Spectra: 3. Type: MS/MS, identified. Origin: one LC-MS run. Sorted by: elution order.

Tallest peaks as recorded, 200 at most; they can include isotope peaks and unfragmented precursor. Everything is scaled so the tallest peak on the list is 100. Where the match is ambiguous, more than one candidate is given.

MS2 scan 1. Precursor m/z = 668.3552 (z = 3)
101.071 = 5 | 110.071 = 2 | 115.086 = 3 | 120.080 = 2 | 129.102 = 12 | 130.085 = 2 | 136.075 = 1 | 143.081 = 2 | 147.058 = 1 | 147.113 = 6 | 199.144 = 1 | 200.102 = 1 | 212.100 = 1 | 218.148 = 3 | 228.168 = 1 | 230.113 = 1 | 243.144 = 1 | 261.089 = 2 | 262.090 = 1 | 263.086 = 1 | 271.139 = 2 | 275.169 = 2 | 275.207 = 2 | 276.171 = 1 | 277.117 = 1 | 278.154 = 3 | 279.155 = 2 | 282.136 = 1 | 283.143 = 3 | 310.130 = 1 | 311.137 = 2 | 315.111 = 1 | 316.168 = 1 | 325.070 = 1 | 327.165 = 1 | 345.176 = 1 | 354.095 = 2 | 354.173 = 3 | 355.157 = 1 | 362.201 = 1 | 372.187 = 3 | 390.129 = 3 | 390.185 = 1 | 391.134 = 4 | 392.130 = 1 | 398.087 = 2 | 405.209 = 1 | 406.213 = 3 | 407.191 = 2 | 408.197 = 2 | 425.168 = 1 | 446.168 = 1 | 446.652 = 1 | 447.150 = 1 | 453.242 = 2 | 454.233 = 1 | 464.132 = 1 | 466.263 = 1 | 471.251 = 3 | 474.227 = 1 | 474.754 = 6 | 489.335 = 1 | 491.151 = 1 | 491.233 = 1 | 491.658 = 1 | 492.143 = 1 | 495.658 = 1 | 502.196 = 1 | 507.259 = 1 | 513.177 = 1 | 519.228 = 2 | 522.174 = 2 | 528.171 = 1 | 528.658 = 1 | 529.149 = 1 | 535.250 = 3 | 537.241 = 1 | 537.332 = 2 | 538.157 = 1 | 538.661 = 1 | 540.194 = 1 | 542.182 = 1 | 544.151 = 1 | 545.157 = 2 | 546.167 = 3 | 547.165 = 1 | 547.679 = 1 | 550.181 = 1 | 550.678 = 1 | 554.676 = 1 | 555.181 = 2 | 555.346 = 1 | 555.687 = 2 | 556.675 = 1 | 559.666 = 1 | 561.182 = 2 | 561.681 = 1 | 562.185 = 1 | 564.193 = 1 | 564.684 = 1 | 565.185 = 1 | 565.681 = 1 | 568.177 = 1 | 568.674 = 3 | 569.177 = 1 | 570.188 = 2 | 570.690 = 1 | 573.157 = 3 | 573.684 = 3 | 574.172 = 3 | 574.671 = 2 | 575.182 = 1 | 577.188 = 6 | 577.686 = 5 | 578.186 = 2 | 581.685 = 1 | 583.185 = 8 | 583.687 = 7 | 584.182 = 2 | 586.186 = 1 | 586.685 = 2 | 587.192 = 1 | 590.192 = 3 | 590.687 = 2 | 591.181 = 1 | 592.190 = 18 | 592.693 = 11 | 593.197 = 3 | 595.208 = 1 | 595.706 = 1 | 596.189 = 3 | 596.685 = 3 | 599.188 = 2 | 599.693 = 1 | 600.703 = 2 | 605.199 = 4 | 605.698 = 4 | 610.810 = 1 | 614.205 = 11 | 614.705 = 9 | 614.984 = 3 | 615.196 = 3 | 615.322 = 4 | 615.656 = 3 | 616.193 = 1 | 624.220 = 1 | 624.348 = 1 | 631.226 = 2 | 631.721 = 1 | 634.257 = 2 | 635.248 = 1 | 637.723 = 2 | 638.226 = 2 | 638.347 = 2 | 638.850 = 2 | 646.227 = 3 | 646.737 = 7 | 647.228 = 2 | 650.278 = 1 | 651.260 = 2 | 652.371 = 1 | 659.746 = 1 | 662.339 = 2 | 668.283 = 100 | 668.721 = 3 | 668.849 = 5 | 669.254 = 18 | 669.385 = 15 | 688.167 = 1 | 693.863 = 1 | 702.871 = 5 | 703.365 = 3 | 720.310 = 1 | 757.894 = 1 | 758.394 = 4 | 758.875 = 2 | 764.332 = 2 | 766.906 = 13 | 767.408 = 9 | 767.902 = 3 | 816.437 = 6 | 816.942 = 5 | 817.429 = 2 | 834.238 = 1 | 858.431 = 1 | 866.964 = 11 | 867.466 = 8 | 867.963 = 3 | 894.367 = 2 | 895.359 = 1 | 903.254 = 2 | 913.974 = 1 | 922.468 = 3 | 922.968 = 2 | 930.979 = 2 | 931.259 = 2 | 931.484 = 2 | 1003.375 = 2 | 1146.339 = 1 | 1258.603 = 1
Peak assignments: {"147.113": "y1 +K", "275.207": "y2 +K", "489.335": "y4 +TI", "638.347": "y11²⁺", "702.871": "y12²⁺ +E", "766.906": "y13²⁺ +Q", "816.437": "y14²⁺ +V", "866.964": "y15²⁺ +T", "930.979": "y16²⁺ +Q", "143.081": "b2 +AA", "271.139": "b3 +Q", "372.187": "b4 +T", "471.251": "b5 +V", "129.102": "y1-H2O", "130.085": "y1-NH3", "693.863": "y12-H2O²⁺", "757.894": "y13-H2O²⁺", "758.394": "y13-NH3²⁺", "858.431": "y15-NH3²⁺", "922.468": "y16-NH3²⁺", "354.173": "b4-H2O", "355.157": "b4-NH3", "453.242": "b5-H2O", "454.233": "b5-NH3", "115.086": "a2", "243.144": "a3", "662.339": "parent-H2O³⁺", "101.071": "imm(Q)", "638.850": "y11²⁺+i", "767.408": "y13²⁺+i", "816.942": "y14²⁺+i", "867.466": "y15²⁺+i", "867.963": "y15²⁺+2i", "922.968": "y16-NH3²⁺+i", "931.484": "y16²⁺+i"}
Possible peptides: {"AAQTVQETNNTRAETIKK": "90%"}
Mods: none
Theoretical neutral mass: 2002.0443 Da
Share of listed intensity explained: 21%
Residues whose order the peaks leave open: T8-E14, T15-I16

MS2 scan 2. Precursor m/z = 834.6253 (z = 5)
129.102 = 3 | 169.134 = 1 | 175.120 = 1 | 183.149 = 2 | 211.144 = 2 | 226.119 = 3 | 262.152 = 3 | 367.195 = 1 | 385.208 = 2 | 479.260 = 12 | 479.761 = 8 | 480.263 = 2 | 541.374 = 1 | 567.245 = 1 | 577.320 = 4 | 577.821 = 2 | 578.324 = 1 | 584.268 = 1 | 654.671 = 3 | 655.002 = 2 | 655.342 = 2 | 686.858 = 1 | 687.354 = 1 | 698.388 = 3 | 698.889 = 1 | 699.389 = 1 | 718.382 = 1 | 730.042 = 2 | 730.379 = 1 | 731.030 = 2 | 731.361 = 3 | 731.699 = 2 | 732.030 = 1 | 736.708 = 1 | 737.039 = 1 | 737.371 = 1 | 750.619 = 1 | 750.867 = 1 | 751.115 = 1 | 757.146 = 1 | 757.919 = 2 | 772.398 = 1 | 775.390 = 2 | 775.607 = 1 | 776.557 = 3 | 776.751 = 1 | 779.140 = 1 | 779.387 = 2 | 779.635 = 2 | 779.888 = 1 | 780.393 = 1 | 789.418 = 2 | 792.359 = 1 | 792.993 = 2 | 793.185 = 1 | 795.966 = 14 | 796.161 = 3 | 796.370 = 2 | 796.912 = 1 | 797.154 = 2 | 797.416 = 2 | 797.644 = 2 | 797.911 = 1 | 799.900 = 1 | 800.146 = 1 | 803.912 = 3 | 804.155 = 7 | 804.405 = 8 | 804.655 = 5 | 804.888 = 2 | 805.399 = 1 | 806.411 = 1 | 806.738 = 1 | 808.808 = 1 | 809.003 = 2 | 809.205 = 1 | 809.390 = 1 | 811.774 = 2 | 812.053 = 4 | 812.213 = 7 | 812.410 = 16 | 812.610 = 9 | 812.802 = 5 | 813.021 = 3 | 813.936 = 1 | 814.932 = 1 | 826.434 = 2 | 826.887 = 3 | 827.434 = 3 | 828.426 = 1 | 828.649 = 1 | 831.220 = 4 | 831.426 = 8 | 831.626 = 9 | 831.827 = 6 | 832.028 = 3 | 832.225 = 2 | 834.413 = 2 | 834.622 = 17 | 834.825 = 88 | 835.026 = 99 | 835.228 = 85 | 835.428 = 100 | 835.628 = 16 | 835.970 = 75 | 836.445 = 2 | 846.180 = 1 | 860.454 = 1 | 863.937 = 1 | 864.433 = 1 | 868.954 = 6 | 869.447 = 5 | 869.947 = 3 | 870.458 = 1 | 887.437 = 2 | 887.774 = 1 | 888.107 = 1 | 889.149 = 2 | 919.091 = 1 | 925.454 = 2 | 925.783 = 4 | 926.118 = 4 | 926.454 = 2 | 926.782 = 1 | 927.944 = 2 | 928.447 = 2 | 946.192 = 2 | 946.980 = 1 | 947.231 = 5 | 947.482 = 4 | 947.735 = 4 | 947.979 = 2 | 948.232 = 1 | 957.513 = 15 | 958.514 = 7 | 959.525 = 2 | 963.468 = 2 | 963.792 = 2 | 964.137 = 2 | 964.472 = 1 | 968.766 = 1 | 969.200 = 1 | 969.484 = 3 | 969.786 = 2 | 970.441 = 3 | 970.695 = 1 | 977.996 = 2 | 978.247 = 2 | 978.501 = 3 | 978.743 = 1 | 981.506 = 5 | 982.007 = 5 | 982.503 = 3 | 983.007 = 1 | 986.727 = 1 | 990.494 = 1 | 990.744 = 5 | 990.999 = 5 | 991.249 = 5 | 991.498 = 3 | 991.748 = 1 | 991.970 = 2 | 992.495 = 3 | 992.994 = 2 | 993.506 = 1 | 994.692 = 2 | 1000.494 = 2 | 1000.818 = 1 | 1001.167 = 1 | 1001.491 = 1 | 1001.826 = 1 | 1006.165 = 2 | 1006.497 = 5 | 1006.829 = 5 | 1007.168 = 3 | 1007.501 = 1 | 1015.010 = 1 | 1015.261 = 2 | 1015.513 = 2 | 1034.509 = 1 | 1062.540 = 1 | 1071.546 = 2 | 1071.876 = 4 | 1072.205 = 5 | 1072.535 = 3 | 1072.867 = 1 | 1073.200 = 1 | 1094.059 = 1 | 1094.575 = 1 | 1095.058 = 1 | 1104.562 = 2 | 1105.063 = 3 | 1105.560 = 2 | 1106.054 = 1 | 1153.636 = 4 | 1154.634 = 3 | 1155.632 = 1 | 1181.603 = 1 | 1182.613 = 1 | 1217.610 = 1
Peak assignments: {"175.120": "y1 +R", "262.152": "y2 +S", "718.382": "y6", "789.418": "y7 +A", "860.454": "y8 +A", "957.513": "y9 +P", "479.260": "y9²⁺", "1153.636": "y11 +PV", "577.320": "y11²⁺", "698.388": "y13²⁺ +NK", "868.954": "y16²⁺ +PED", "981.506": "y18²⁺ +PQ", "654.671": "y18³⁺", "1094.059": "y20²⁺ +PQ", "772.398": "y21³⁺ +K", "211.144": "b2 +LP", "385.208": "b4 +SS", "927.944": "b17²⁺", "1104.562": "b20²⁺ +KPQ", "736.708": "b20³⁺", "925.454": "b25³⁺", "963.468": "b26³⁺ +N", "1006.165": "b27³⁺ +K", "1071.546": "b29³⁺ +PV", "1217.610": "b34³⁺", "367.195": "b4-H2O", "183.149": "a2", "831.220": "parent-NH3⁵⁺", "834.622": "parent⁵⁺", "567.245": "internal PQPED", "584.268": "internal PEDNK", "479.761": "y9²⁺+i", "480.263": "y9²⁺+2i", "577.821": "y11²⁺+i", "578.324": "y11²⁺+2i", "655.002": "y18³⁺+i", "655.342": "y18³⁺+2i", "698.889": "y13²⁺+i", "699.389": "y13²⁺+2i", "737.039": "b20³⁺+i", "737.371": "b20³⁺+2i", "831.426": "parent-NH3⁵⁺+i", "831.626": "parent-NH3⁵⁺+2i", "831.827": "parent-NH3⁵⁺+3i", "925.783": "b25³⁺+i", "926.118": "b25³⁺+2i", "926.454": "b25³⁺+3i", "928.447": "b17²⁺+i", "958.514": "y9+i", "959.525": "y9+2i", "982.007": "y18²⁺+i", "982.503": "y18²⁺+2i", "983.007": "y18²⁺+3i", "1006.497": "b27³⁺+i", "1006.829": "b27³⁺+2i", "1007.168": "b27³⁺+3i", "1071.876": "b29³⁺+i", "1072.205": "b29³⁺+2i", "1072.535": "b29³⁺+3i", "1105.063": "b20²⁺+i", "1105.560": "b20²⁺+2i", "1106.054": "b20²⁺+3i", "1154.634": "y11+i", "1155.632": "y11+2i"}
Possible peptides: {"LPSSPEKDRLPETSGMEKPQPQPEDNKPVPAAAQKESR": "90%"}
Mods: none
Theoretical neutral mass: 4168.0859 Da
Share of listed intensity explained: 22%
Residues whose order the peaks leave open: L1-P2, P5-E17, P19-Q20, P21-Q22, P23-D25, P28-V29, A33-Q34, K35-E36

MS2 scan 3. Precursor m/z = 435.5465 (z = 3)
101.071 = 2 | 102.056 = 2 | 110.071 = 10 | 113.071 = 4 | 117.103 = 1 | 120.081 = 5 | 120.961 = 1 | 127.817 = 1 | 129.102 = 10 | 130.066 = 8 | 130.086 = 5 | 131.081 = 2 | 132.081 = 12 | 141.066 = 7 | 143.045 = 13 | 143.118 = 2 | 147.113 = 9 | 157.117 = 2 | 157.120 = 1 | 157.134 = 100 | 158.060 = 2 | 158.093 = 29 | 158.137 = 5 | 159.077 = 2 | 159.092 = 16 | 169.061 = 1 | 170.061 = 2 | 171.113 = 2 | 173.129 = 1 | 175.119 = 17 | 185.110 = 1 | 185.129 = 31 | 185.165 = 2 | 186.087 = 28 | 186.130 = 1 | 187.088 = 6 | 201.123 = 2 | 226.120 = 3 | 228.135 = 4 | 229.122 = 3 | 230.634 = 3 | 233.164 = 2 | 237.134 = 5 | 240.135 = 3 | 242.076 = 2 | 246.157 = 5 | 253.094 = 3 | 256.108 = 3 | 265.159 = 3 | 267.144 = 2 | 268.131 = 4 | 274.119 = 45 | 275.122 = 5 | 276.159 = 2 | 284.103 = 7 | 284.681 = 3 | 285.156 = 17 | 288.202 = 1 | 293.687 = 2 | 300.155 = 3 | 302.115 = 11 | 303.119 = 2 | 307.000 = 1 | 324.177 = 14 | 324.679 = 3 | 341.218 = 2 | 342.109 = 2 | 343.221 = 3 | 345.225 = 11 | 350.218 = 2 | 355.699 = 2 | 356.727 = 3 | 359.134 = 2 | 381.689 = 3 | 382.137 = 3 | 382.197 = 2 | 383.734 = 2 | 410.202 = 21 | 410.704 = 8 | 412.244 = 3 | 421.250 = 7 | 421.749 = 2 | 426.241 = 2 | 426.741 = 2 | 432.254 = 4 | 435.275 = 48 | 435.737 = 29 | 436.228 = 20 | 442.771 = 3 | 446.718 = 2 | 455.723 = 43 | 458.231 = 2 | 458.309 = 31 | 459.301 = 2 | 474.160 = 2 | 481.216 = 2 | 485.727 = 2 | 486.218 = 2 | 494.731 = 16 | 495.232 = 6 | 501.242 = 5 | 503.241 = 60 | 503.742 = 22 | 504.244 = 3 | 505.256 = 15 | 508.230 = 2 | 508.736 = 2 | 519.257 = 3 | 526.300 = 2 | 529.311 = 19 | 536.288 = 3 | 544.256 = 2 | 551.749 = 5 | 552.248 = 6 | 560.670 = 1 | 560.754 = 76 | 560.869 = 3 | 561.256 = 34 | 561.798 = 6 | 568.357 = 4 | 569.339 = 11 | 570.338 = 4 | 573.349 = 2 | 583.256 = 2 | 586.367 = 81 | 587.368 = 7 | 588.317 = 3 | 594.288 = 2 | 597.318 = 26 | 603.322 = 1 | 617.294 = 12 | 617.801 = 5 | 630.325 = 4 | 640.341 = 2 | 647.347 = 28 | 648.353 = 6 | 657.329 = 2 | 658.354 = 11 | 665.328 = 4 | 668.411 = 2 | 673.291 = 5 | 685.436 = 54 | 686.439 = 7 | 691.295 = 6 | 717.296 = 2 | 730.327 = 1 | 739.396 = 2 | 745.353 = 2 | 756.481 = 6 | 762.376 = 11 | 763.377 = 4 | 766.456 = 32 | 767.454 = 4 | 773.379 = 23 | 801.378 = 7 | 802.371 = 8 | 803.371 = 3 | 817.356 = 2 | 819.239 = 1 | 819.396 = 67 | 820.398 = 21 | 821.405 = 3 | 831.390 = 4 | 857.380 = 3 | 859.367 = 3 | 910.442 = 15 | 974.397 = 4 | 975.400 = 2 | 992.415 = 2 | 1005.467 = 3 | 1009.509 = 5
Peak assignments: {"147.113": "y1 +K", "276.159": "y2 +E", "647.347": "y5 +SRQ", "324.177": "y5²⁺", "762.376": "y6 +D", "381.689": "y6²⁺", "819.396": "y7 +G", "410.202": "y7²⁺", "1005.467": "y8 +W", "503.241": "y8²⁺", "560.754": "y9²⁺ +D", "617.294": "y10²⁺ +L", "185.129": "b2 +AL", "300.155": "b3 +D", "129.102": "y1-H2O", "130.086": "y1-NH3", "130.066": "y2-NH3²⁺", "630.325": "y5-NH3", "745.353": "y6-NH3", "801.378": "y7-H2O", "802.371": "y7-NH3", "494.731": "y8-NH3²⁺", "551.749": "y9-H2O²⁺", "157.134": "a2", "274.119": "internal DW-CO", "302.115": "internal DW", "359.134": "internal DWG", "474.160": "internal DWGD", "501.242": "internal SRQE", "101.071": "imm(Q)", "102.056": "imm(E)", "159.092": "imm(W)", "158.137": "a2+i", "186.130": "b2+i", "275.122": "internal DW-CO+i", "303.119": "internal DW+i", "324.679": "y5²⁺+i", "410.704": "y7²⁺+i", "495.232": "y8-NH3²⁺+i", "503.742": "y8²⁺+i", "504.244": "y8²⁺+2i", "552.248": "y9-H2O²⁺+i", "561.256": "y9²⁺+i", "617.801": "y10²⁺+i", "648.353": "y5+i", "763.377": "y6+i", "803.371": "y7-NH3+i", "820.398": "y7+i", "821.405": "y7+2i"}
Possible peptides: {"ALDWGDSRQEK": "99%"}
Mods: none
Theoretical neutral mass: 1303.6157 Da
Share of listed intensity explained: 45%
Residues whose order the peaks leave open: S7-Q9
Further peaks fit a co-eluting peptide: IAIVHDEPGVTR/3 at m/z 436.25, with y1 175.119, y4 432.254, y5 529.311, y6 658.354, y7 773.379, y8 910.442, y9 1009.509

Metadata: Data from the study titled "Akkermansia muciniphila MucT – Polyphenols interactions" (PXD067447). The material is from Akkermansia muciniphila ATCC BAA-835. Proteolytic enzyme: trypsin. The measurements used Orbitrap Exploris 480 as the mass spectrometer and HCD for fragmentation.